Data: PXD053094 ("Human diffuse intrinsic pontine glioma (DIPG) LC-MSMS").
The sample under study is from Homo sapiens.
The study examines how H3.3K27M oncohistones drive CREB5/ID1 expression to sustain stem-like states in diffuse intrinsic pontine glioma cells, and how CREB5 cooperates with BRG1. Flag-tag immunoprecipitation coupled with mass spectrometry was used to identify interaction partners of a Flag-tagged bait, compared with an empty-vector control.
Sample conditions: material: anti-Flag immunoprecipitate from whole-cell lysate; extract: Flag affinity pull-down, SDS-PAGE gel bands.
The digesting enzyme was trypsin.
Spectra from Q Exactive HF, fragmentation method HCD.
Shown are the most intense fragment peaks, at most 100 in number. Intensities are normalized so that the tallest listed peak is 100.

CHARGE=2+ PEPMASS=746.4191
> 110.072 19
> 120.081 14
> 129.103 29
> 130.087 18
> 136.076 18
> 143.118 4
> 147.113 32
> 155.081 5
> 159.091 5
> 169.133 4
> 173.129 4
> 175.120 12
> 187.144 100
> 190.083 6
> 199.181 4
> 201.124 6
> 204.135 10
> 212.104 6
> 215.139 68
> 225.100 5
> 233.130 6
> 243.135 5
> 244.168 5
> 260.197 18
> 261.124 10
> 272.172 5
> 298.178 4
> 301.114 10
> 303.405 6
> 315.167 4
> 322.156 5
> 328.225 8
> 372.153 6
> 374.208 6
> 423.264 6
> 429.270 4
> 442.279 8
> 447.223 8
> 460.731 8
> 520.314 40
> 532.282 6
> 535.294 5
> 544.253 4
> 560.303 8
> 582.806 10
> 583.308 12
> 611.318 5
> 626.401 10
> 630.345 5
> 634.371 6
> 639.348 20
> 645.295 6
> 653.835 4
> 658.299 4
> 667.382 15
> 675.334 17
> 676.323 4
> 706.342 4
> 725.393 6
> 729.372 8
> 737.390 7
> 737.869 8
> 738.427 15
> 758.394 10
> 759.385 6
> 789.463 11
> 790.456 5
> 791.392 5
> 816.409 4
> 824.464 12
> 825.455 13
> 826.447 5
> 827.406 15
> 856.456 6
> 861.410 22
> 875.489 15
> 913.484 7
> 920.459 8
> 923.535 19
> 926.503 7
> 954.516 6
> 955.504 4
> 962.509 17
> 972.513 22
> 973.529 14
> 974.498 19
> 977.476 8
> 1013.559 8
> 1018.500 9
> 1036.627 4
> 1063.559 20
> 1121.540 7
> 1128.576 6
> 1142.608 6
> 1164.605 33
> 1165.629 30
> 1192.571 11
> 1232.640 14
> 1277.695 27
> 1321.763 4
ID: TILTTSHAFPYIK, near certain, 99%
Molecular formula: C71H110N16O19; Calculated monoisotopic mass: 1490.8133 Da; Mass error: +6.9 ppm; Matched intensity: 56%; Bond coverage: 11 of 12; Protein match: Dedicator of cytokinesis protein 7 (DOCK7, Q96N67); Position in protein: 1965-1977; Observed mass: 1490.824 Da
What each peak is: 147.113 -> y1; 260.197 -> y2; 423.264 -> y3; 520.314 -> y4; 667.382 -> y5; 738.427 -> y6; 875.489 -> y7; 962.509 -> y8; 1063.559 -> y9; 532.282 -> y9^2; 1164.605 -> y10; 582.806 -> y10^2; 1277.695 -> y11; 639.348 -> y11^2; 215.139 -> b2; 328.225 -> b3; 429.270 -> b4; 825.455 -> b8; 972.513 -> b9; 535.294 -> b10^2; 1232.640 -> b11; 129.103 -> y1-18; 130.087 -> y1-17; 630.345 -> y11-18^2; 954.516 -> b9-18; 187.144 -> a2; 225.100 -> SH internal; 233.130 -> PY-28 internal; 261.124 -> PY internal; 374.208 -> PYI internal; 110.072 -> immonium H; 120.081 -> immonium F; 136.076 -> immonium Y; 583.308 -> y10^2 M+1